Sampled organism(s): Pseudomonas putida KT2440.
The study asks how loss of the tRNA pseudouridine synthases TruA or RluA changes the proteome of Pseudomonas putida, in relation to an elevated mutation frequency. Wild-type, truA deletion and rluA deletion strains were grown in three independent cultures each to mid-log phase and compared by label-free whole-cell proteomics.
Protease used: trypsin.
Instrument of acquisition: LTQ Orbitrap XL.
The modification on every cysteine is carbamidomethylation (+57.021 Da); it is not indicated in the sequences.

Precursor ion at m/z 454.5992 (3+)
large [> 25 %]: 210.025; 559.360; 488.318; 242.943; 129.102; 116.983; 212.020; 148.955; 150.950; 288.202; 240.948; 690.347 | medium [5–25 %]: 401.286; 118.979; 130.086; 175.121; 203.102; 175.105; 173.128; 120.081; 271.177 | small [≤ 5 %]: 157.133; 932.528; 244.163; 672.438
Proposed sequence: TTVKEMLASILR - 0.99
Modifications: none; Chemical formula: C59H108N16O18S; Monoisotopic mass: 1360.7748 Da; Precursor error: +0.7 ppm; Intensity explained: 39%; Bond coverage: 8 of 11; Protein: UDP-N-acetylmuramoyl-tripeptide--D-alanyl-D-alanine ligase (murF, Q88N80); Residues: 114-125; Species: Pseudomonas putida; Neutral mass: 1360.776 Da; Order not shown by the fragments: V3-K4, E5-M6
Assignments: 175.105 [a2] | 175.121 [y1] | 203.102 [b2] | 271.177 [y2-NH3] | 288.202 [y2] | 401.286 [y3] | 488.318 [y4] | 559.360 [y5] | 672.438 [y6] | 690.347 [b6] | 932.528 [y8]